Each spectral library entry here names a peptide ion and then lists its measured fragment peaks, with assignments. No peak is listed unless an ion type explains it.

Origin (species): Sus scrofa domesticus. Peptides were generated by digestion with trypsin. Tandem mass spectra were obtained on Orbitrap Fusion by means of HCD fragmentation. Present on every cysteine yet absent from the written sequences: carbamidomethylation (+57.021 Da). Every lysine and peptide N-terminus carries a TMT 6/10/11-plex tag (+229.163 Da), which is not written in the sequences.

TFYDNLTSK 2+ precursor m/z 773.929
(120.08, 7) <immonium F>
(136.08, 5) <immonium Y>
(230.17, 100) <whole tag>
(284.16, 19) <int. LTS-H2O>
(302.17, 8) <int. LTS>
(303.22, 6) <a1>
(331.22, 17) <b1>
(376.28, 43) <y1>
(463.31, 12) <y2>
(478.29, 9) <b2>
(564.35, 12) <y3>
(677.44, 6) <y4>
(756.37, 18) <b4>
(764.92, 5) <precursor-H2O^2+>
(765.42, 5) <precursor-NH3^2+>
(791.48, 12) <y5>
(870.42, 8) <b5>
(906.50, 8) <y6>
(955.51, 5) <a6>
(983.50, 6) <b6>
(1069.57, 7) <y7>
(1084.55, 5) <b7>
(1216.64, 5) <y8>
Est. probability: 0.99

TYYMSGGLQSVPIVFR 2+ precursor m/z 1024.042
(120.08, 8) <immonium F>
(136.08, 7) <immonium Y>
(175.12, 31) <y1>
(230.17, 100) <whole tag>
(303.22, 12) <a1>
(305.16, 5) <y2-NH3>
(310.21, 7) <int. VPI>
(322.19, 5) <y2>
(331.22, 28) <b1>
(466.29, 8) <a2>
(494.28, 21) <b2>
(629.35, 9) <a3>
(631.39, 16) <y5>
(657.34, 20) <b3>
(788.38, 11) <b4>
(945.55, 6) <y8>
(989.46, 12) <b7>
(1015.04, 11) <precursor-H2O^2+>
(1015.54, 17) <precursor-NH3^2+>
(1102.54, 6) <b8>
(1172.67, 6) <y11>
(1230.60, 5) <b9>
(1259.71, 8) <y12>
(1317.63, 5) <b10>
Est. probability: 0.90

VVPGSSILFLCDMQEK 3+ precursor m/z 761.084
(120.08, 60) <immonium F>
(133.04, 7) <immonium C(cam)>
(230.17, 65) <whole tag>
(233.16, 17) <int. LF-CO>
(261.16, 11) <int. LF>
(276.06, 19) <int. CD>
(301.24, 8) <a1>
(329.24, 27) <b1>
(376.28, 93) <y1>
(389.15, 11) <int. LCD>
(400.31, 6) <a2>
(407.10, 6) <int. CDM>
(428.31, 77) <b2>
(487.31, 10) <y2-H2O>
(505.32, 63) <y2>
(582.38, 10) <b4>
(615.36, 6) <y3-H2O>
(616.35, 13) <y3-NH3>
(633.38, 37) <y3>
(651.40, 11) <b5-H2O>
(669.41, 14) <b5>
(728.45, 7) <a6>
(738.43, 64) <b6-H2O>
(747.40, 6) <y4-NH3>
(756.44, 100) <b6>
(764.42, 33) <y4>
(841.53, 13) <a7>
(851.52, 14) <b7-H2O>
(869.53, 81) <b7>
(879.44, 29) <y5>
(982.61, 44) <b8>
(1022.45, 6) <y6-NH3>
(1039.47, 33) <y6>
(1129.68, 12) <b9>
(1152.56, 11) <y7>
(1299.62, 7) <y8>
Est. probability: 0.99